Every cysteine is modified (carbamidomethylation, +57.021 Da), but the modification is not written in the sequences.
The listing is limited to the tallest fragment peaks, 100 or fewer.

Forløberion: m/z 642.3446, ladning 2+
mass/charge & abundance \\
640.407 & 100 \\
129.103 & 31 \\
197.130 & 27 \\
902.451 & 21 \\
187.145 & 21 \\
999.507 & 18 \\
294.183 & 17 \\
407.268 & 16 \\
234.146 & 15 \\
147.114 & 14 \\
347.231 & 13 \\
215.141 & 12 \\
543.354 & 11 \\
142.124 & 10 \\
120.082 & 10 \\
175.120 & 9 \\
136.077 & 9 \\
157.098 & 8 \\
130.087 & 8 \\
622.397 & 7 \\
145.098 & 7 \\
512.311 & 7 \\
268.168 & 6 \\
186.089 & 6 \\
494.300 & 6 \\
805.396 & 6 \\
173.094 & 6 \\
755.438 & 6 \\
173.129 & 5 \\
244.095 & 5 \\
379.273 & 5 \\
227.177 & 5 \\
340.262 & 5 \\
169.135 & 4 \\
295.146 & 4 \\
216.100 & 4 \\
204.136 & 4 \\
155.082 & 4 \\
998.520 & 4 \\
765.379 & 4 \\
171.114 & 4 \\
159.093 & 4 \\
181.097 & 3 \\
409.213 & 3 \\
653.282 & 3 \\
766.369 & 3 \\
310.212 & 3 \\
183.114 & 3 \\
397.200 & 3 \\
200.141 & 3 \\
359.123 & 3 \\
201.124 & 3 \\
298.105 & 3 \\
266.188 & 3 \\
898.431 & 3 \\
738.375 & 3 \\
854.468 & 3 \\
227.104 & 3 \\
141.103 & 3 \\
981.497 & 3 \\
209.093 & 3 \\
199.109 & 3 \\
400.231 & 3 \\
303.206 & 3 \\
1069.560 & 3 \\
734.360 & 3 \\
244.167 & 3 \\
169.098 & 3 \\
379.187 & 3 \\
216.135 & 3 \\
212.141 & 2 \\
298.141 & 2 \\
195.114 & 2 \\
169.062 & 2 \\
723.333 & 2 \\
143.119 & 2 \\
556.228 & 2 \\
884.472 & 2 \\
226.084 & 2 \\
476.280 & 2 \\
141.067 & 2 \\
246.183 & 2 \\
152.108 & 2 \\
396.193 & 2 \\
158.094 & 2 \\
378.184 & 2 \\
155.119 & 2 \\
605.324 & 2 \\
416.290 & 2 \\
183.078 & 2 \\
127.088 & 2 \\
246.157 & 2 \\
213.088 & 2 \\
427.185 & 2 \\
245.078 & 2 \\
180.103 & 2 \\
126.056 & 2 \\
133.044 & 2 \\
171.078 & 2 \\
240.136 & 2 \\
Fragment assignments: y1 147.11, y2 234.15, y3 347.23, y5 543.35, y6 640.41, y7 755.44, y8 884.47, y9 998.52, y10 1069.56, b2 215.14, y1-H2O 129.10, y1-NH3 130.09, y2-H2O 216.14, y6-H2O 622.40, y9-NH3 981.50, b2-H2O 197.13, b3-H2O 268.17, b7-H2O 723.33, a2 187.15, internal TA-CO 145.10, internal TA-H2O 155.08, internal AN-CO 158.09, internal TA 173.09, internal IS-CO 173.13, internal IS-H2O 183.11, internal AN 186.09, internal PP 195.11, internal IS 201.12, internal DP 213.09, internal NE-CO 216.10, internal NE-H2O 226.08, internal NE 244.10, internal ED 245.08, internal PPV 294.18, internal PVI 310.21, internal NED 359.12, internal PPVI 407.27, internal DPPV 409.21, internal PPVIS 494.30
Shortlist: {"ITANEDPPVISK": "99%"}
Formula: C56H94N14O20; Calculated mass: 1282.6769 Da; Mass error: -1.7 ppm; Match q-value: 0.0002; Protein's organism: Homo sapiens; Precursor neutral mass: 1282.675 Da

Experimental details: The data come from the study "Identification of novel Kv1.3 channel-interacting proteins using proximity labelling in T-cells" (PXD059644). Source species: Homo sapiens. Proteins were proteolysed with trypsin. The data come from Q Exactive. Where isotope peaks gave a fragment's charge, it was converted to its singly charged m/z.